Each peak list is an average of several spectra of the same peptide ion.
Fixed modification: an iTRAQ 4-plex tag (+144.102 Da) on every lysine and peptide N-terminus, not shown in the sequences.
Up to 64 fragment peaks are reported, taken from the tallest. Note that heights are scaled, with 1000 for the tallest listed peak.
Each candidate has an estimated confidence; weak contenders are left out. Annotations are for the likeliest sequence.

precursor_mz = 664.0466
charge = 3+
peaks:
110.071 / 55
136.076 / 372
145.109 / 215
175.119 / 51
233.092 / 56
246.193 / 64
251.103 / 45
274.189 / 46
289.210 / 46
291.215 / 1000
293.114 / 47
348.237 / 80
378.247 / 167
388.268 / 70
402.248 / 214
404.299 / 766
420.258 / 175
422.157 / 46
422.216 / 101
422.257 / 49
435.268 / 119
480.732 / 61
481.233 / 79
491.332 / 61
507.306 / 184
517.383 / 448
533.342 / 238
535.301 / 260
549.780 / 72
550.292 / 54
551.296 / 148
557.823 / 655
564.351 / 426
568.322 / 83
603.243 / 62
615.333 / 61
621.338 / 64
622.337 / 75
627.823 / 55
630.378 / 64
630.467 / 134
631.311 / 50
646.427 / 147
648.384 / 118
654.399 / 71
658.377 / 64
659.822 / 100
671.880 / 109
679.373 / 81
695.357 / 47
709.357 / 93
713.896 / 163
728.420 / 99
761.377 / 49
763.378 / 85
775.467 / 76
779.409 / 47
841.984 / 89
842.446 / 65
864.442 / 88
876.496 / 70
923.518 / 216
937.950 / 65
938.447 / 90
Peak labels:
y1 +R: 175.119
y4 +YIL: 564.351
y5 +D: 679.373
y6 +Y: 842.446
y7^2+ +K: 557.823
y8^2+ +D: 615.333
y9^2+ +I: 671.880
y10^2+ +I: 728.420
y12^2+ +NL: 841.984
b2 +YN: 422.216
b3 +L: 535.301
b4 +I: 648.384
b6 +ID: 876.496
b9^2+ +KYD: 713.896
b4-H2O: 630.378
a3: 507.306
precursor-NH3^3+: 658.377
int DKY: 551.296
immonium Y: 136.076
tag ion: 145.109
Best match: YNLIIDKYDYILR [very high]
Modified residues: only the fixed ones
Molecular formula: C89[13C]6H148N20[15N]2O24
Bonds covered: 10 of 12
Order not shown by the fragments: Y10-L12

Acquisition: Biological source: Plasmodium falciparum. Fragmented by HCD.